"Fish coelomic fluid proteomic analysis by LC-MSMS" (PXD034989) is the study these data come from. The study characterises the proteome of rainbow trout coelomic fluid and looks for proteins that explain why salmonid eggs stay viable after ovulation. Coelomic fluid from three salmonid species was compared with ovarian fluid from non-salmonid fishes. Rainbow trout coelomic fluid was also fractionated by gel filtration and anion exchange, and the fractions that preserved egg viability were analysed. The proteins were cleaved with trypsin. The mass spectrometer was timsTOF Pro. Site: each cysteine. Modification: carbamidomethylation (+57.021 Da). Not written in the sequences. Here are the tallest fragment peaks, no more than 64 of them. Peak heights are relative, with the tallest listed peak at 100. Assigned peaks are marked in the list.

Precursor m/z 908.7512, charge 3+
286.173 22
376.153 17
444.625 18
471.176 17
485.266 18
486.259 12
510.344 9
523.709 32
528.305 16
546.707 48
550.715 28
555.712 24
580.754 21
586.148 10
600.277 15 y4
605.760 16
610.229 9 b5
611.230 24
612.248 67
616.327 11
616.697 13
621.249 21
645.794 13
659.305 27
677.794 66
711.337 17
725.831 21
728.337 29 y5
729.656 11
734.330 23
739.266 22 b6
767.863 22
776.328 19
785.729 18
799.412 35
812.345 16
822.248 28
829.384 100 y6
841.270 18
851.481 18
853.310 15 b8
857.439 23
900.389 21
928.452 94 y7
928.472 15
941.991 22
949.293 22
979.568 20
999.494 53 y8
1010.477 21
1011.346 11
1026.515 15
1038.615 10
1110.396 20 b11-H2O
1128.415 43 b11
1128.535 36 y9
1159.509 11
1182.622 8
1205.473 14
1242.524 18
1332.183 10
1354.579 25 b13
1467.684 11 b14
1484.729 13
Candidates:
- VSM[Oxidation]EM[Oxidation]EGGSSTILLEEAVTQDFYR - 99%
PTMs: oxidation on M3 and oxidation on M5 | Molecular formula: C115H182N28O44S2 | Share of listed intensity explained: 31% | Order taken from the database: V1-M5, S9-T11, D21-R24